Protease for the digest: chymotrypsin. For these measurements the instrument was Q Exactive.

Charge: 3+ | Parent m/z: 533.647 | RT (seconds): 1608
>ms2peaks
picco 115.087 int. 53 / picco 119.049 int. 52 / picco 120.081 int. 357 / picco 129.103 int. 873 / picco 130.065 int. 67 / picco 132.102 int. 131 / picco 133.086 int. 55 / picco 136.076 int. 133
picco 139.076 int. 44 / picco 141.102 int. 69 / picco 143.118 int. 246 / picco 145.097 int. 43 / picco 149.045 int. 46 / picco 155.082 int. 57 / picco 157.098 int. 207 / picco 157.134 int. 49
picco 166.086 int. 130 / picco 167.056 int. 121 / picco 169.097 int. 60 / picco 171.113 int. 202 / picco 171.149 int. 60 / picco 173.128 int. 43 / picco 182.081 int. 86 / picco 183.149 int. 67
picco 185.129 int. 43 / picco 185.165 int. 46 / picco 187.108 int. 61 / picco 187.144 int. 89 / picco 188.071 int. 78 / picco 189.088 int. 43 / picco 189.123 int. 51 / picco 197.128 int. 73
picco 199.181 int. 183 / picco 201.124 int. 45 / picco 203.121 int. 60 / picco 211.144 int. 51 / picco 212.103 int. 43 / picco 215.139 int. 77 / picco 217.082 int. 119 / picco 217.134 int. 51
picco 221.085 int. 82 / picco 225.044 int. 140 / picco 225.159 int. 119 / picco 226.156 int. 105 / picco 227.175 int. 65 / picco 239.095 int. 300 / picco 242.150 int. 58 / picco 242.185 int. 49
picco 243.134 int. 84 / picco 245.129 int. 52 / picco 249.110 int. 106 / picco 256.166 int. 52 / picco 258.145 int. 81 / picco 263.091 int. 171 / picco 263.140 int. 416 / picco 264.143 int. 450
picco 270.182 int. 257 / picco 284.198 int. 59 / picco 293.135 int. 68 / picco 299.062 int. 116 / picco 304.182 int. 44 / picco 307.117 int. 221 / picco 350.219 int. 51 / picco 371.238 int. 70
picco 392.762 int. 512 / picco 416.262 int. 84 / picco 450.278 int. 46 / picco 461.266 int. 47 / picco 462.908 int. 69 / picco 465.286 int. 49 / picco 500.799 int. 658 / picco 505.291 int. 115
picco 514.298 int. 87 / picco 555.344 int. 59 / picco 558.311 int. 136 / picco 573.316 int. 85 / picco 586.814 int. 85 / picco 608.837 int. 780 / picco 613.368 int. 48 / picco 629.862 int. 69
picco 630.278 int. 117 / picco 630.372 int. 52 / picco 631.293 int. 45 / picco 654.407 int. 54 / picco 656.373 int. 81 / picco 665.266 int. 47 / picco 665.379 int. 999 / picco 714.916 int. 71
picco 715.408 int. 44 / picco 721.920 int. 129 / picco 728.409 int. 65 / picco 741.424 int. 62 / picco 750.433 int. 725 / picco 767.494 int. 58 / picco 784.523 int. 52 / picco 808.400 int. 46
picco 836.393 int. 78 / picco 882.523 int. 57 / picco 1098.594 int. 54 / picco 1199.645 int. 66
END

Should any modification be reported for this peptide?
Negative.

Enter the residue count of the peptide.
Residue count: 15.

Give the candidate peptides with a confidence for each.
VGILTDTDIVRRAVA
Assignment confidence: near certain

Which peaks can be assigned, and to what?
129.103 (a2) | 157.098 (b2) | 171.113 (y2-H2O) | 187.144 (int. LT-CO) | 189.088 (int. TD-CO) | 189.123 (y2) | 197.128 (int. LT-H2O) | 199.181 (int. IL-CO) | 215.139 (int. LT) | 217.082 (int. TD) | 227.175 (int. IL) | 242.150 (y3-H2O) | 242.185 (a3) | 270.182 (b3) | 284.198 (int. GIL) | 392.762 (y7 2+) | 416.262 (y4) | 450.278 (y8 2+) | 500.799 (y9 2+) | 558.311 (y10 2+) | 608.837 (y11 2+) | 654.407 (y6-NH3) | 656.373 (y12-H2O 2+) | 665.379 (y12 2+) | 721.920 (y13 2+) | 741.424 (y14-H2O 2+) | 750.433 (y14 2+) | 767.494 (y7-NH3) | 784.523 (y7) | 882.523 (y8-NH3) | 1098.594 (y10-NH3) | 1199.645 (y11-NH3)

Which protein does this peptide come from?
CBS domain-containing protein (NITMOv2_1735, A0A0K2GB32), residues 46 to 60.